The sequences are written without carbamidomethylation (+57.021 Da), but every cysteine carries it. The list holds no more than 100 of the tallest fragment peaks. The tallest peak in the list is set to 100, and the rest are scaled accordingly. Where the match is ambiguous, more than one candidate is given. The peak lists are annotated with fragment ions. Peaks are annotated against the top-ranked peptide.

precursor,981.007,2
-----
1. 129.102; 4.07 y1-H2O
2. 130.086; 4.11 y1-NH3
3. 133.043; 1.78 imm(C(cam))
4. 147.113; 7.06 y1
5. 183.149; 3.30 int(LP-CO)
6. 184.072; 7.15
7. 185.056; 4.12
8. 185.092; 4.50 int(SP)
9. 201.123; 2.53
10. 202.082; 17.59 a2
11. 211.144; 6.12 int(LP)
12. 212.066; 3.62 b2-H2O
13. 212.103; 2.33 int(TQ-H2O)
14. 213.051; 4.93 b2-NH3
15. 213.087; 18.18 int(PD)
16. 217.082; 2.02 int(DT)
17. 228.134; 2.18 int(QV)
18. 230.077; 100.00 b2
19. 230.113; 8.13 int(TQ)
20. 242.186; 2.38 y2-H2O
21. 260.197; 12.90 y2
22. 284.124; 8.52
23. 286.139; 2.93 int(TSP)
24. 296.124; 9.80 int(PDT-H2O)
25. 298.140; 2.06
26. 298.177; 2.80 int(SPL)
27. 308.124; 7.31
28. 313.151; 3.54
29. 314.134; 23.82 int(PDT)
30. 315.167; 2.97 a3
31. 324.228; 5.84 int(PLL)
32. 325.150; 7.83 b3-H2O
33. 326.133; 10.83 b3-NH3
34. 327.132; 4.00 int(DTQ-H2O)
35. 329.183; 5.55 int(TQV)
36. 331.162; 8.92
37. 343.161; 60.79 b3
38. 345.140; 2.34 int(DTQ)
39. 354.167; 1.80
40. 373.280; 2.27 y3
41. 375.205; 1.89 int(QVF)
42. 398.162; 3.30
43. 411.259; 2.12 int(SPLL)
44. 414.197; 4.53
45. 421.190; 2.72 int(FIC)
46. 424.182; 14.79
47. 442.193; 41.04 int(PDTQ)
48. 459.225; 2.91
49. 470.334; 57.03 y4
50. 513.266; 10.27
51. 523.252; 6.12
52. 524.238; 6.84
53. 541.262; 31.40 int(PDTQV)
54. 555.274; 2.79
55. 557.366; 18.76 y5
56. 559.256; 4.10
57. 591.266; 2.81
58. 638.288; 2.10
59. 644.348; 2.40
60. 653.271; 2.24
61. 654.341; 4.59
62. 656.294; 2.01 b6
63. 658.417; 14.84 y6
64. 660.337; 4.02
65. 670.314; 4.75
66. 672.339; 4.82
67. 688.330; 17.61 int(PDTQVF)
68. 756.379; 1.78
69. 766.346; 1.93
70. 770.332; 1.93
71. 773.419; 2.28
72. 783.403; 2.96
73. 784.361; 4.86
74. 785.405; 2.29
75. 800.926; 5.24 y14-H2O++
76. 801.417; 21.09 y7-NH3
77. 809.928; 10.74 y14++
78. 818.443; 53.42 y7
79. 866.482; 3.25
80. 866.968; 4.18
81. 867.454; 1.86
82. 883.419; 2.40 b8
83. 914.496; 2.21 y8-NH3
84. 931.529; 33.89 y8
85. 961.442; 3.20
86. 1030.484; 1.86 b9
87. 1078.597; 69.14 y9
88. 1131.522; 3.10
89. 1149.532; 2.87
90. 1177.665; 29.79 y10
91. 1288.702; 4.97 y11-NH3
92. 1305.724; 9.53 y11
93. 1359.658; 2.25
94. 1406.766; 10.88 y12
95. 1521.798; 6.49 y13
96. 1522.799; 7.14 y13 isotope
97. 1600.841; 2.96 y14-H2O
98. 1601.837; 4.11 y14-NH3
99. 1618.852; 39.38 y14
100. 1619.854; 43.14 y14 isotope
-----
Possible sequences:
- NDLPDTQVFICTSPLLK (99%)
Mods: only the fixed ones
Chemical formula: C87H141N21O28S
Calculated monoisotopic mass: 1959.9976 Da
Cleavages seen: 15 of 16

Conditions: The sample: run type: standard. Dissociation method: HCD. Origin: chemical peptide synthesis.